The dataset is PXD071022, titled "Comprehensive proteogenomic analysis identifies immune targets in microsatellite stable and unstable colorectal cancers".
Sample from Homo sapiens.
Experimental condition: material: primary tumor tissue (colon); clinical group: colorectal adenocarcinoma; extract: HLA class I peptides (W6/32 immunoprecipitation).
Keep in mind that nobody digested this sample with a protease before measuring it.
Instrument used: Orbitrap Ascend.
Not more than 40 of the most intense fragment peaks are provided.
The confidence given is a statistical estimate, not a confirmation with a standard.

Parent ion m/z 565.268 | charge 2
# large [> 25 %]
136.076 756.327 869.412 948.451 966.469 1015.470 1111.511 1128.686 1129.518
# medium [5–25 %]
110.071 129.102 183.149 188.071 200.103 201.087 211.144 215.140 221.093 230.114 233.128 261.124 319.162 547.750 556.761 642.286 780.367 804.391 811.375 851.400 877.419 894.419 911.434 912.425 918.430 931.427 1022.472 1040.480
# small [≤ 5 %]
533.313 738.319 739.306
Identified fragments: 319.162 -> y3, 642.286 -> y6, 756.327 -> y7, 869.412 -> y8, 966.469 -> y9, 261.124 -> b2, 811.375 -> b7, 912.425 -> b8, 1040.480 -> b9, 200.103 -> y2-H2O, 201.087 -> y2-NH3, 738.319 -> y7-H2O, 739.306 -> y7-NH3, 851.400 -> y8-H2O, 948.451 -> y9-H2O, 894.419 -> b8-H2O, 1022.472 -> b9-H2O, 233.128 -> a2, 183.149 -> int PL-CO, 211.144 -> int PL, 230.114 -> int TQ, 110.071 -> imm H, 136.076 -> imm Y
Proposed sequence: YPLNGEHTQA, high
Calculated monoisotopic mass: 1128.5200 Da
Share of listed intensity explained: 56%
Cleavages seen: 7 of 9
Protein match: Polycomb group protein ASXL1 (ASXL1, Q8IXJ9)
Protein positions: 700-709
Neutral mass: 1128.521 Da